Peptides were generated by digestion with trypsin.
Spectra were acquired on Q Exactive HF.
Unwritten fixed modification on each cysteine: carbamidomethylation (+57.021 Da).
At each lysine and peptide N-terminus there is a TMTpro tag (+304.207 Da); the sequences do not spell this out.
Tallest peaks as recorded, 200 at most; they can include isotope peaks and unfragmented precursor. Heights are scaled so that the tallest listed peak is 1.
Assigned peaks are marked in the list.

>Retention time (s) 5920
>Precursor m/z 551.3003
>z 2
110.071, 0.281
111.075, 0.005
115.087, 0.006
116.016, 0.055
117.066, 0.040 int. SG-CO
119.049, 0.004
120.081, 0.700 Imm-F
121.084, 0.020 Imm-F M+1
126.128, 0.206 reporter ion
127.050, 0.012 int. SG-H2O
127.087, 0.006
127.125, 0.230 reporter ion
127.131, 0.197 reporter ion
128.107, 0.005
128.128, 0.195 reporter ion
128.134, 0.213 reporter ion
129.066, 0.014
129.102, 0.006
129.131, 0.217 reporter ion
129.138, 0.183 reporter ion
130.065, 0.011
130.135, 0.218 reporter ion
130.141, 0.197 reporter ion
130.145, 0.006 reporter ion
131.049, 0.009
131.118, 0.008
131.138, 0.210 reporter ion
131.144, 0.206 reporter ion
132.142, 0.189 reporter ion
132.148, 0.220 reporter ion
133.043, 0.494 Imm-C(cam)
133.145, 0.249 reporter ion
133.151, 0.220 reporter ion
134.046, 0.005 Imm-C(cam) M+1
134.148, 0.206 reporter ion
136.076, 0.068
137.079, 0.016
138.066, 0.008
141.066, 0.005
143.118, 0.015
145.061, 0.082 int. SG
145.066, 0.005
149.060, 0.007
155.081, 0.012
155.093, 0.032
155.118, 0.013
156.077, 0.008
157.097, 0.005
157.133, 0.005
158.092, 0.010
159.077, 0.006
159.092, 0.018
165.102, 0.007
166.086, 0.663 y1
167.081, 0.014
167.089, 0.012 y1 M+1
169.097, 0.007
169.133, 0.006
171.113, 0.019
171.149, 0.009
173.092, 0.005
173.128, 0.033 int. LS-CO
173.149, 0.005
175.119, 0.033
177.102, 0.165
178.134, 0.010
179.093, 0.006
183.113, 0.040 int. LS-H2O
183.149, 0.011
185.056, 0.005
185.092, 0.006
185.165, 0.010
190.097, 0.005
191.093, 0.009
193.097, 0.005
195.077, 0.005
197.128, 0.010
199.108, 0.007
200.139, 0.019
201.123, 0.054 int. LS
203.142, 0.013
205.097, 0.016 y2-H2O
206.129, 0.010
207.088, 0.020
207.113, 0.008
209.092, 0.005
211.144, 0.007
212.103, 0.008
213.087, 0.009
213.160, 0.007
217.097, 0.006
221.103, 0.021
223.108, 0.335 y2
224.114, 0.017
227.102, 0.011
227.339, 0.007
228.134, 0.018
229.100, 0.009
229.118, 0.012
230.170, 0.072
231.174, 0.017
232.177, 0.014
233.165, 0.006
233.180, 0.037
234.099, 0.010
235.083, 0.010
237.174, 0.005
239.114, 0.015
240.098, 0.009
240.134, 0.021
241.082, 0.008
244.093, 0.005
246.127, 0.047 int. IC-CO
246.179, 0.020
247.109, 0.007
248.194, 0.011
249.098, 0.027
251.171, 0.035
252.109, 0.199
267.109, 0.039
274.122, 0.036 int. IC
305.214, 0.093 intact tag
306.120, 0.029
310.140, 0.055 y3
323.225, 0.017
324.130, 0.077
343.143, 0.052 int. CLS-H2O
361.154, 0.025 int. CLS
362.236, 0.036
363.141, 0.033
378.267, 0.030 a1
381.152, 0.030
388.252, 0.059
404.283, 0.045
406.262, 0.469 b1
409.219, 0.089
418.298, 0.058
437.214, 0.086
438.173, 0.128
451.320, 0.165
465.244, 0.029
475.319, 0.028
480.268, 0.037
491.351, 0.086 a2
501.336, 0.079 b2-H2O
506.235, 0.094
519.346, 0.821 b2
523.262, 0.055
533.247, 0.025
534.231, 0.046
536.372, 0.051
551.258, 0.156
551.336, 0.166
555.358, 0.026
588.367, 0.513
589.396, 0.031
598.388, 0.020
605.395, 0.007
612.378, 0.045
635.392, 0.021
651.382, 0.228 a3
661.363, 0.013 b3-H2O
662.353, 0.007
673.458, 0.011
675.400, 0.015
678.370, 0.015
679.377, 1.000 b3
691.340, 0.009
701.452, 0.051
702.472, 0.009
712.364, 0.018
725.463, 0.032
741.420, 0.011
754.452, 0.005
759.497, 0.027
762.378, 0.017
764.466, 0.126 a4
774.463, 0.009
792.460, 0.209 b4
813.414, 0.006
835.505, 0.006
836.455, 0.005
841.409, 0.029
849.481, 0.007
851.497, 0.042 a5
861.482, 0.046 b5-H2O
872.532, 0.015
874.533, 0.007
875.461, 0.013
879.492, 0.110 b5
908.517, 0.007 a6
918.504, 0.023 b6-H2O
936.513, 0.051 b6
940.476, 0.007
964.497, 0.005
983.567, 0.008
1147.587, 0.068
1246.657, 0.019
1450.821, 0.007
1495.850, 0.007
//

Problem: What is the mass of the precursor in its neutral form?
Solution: 1100.586 Da, from (m/z − 1.00728) × 2.

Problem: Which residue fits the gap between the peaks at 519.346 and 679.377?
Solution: The distance between the peaks is 160.031, which fits the residue mass of cysteine (C) with carbamidomethylation, 160.031.

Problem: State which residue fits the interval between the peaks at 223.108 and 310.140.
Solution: gap=87.032; residue=serine (S); residue mass=87.032

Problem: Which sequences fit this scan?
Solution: TICLSGF
How sure: almost certain, 98%

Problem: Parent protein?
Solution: Cathepsin D (Ctsd, P24268), residues 359 to 365.

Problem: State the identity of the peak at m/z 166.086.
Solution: The ion observed at m/z 166.086 is y1. It represents the last residue (F), charge 1+.

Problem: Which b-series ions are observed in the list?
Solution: b1, b2, b3, b4, b5 and b6.